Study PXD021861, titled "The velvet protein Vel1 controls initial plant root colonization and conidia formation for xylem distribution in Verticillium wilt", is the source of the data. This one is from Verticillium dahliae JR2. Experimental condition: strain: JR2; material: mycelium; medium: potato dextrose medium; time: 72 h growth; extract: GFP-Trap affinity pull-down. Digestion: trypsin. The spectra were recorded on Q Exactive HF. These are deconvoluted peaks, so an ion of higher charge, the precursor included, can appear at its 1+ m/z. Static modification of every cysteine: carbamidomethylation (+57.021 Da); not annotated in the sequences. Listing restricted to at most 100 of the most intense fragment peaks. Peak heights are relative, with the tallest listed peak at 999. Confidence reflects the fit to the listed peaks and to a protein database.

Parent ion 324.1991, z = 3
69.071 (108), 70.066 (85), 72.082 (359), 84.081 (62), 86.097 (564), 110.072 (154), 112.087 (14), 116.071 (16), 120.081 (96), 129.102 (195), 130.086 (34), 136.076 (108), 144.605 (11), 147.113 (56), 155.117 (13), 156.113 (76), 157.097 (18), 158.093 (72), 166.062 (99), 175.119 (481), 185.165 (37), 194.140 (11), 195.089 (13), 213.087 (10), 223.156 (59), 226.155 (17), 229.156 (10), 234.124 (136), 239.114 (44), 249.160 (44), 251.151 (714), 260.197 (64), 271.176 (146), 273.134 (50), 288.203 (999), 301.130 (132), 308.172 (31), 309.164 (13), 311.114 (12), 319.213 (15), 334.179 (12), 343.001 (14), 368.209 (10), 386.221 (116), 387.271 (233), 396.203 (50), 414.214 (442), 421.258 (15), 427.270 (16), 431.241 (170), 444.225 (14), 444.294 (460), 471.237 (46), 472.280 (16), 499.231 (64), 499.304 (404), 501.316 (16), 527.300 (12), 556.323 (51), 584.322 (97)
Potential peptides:
#1 LHYIGVIR, firm, 99%
PTMs: none
Theoretical neutral mass: 969.5760 Da
Mass error: -0.5 ppm
Precursor neutral mass: 969.575 Da
Order not fixed by the main ion series: L1-H2
Peak labels:
y1 175.12
y2 288.20
y2^2 144.61
y3 387.27
y3^2 194.14
y4 444.29
b2 251.15
b3 414.21
b4 527.30
b5 584.32
y1-17 158.09
y2-17 271.18
y4-17 427.27
b3-18 396.20
a2 223.16
a3 386.22
a4 499.30
a5 556.32
internal GV-28 129.10
internal GV 157.10
internal HY-28 273.13
internal HY 301.13
internal YIG 334.18
internal HYIG 471.24
immonium V 72.08
immonium L/I 86.10
immonium H 110.07
immonium R-17 112.09
immonium Y 136.08